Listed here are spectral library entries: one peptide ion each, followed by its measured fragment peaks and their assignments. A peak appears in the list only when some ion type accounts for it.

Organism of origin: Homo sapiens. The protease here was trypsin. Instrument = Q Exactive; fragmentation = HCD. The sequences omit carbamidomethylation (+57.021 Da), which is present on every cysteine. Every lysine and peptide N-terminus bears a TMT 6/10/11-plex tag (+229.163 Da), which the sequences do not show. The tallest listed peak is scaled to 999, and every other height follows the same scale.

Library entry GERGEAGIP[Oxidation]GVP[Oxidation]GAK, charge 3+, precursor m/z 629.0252
143.081   85 [internal P[Oxidation]G-CO]
171.076   313 [internal P[Oxidation]G]
230.170   234 [intact tag]
242.150   103 [internal AGI]
270.145   56 [internal P[Oxidation]GV]
309.194   309 [y(4)++]
376.275   182 [y(1)]
379.703   45 [b(5)++]
443.731   228 [b(7)++]
447.312   128 [y(2)]
500.274   122 [b(8)++]
504.334   265 [y(3)]
556.796   69 [b(9)++]
585.308   438 [b(10)++]
617.382   999 [y(4)]
634.842   55 [b(11)++]
741.371   55 [b(5)-NH3]
869.429   147 [b(7)-NH3]
971.544   270 [a(8)]
982.516   40 [b(8)-NH3]
999.539   130 [b(8)]
1141.615   41 [a(10)]
1169.611   155 [b(10)]
1240.681   223 [a(11)]
1268.682   57 [b(11)]
Probability: 90%